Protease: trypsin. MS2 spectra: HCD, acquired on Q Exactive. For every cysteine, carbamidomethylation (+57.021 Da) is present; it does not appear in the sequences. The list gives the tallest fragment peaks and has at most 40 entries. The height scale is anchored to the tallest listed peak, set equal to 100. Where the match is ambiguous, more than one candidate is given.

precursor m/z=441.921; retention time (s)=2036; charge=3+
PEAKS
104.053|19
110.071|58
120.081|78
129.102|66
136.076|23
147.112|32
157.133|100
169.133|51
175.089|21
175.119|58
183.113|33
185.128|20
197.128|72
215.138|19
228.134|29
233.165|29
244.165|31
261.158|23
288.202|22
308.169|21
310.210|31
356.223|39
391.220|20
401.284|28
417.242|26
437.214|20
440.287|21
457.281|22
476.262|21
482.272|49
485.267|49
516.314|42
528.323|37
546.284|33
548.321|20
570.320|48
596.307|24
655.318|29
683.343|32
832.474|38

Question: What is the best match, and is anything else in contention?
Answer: ALGLHSCAIIIR (good, 85%) or PVIFALSNPTHK (speculative, 5%)

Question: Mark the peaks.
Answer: 110.071: Imm-H | 157.133: a2 | 175.119: y1 | 185.128: b2 | 288.202: y2 | 308.169: internal GLH | 401.284: y3 | 476.262: y8-H2O^2 | 485.267: y8^2 | 570.320: y10^2 | 832.474: y7

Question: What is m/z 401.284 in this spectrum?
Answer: m/z 401.284 is identified as y3, representing the last 3 residues (IIR), charge 1+.